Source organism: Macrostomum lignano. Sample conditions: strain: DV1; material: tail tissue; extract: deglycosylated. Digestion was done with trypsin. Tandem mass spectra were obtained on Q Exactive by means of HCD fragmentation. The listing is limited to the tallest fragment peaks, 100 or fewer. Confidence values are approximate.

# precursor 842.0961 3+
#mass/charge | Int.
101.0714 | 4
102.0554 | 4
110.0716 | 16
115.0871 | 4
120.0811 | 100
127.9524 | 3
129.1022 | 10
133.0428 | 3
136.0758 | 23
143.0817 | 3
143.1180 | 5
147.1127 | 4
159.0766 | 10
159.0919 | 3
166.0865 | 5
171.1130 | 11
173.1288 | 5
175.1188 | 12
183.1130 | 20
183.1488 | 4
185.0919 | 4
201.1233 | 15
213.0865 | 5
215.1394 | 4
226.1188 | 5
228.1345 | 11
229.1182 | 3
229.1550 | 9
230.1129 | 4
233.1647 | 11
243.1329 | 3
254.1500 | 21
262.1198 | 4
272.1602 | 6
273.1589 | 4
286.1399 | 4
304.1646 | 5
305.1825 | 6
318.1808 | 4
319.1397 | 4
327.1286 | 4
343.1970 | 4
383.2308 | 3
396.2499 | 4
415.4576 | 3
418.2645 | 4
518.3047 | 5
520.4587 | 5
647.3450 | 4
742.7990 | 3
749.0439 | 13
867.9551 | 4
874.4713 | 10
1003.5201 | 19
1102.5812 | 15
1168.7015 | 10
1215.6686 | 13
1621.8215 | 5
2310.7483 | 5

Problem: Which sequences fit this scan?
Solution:
#1 LSAAEGNFLGDYALVENLETNKR [confident, 99%]

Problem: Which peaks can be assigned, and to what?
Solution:
ion	m/z
imm(E)	102.0554
internal AA-CO	115.0871
imm(F)	120.0811
imm(Y)	136.0758
internal AA	143.0817
internal LG-CO	143.1180
internal SA	159.0766
internal LG	171.1130
a2	173.1288
y1	175.1188
b2-H2O	183.1130
b2	201.1233
internal LE-CO	215.1394
internal NL	228.1345
internal VE	229.1182
internal SAA	230.1129
internal LE	243.1329
b3-H2O	254.1500
internal NF	262.1198
b3	272.1602
internal LGD	286.1399
internal FLG	318.1808
internal GNF	319.1397
b4	343.1970
y4	518.3047
y5	647.3450
y15 2+	867.9551
y7	874.4713
y8	1003.5201
y9	1102.5812
y10	1215.6686
y14	1621.8215

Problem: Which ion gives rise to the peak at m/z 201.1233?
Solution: mz=201.1233; ion=b2; description=the first 2 residues (LS), charge 1+

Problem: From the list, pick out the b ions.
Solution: b2, b3 and b4.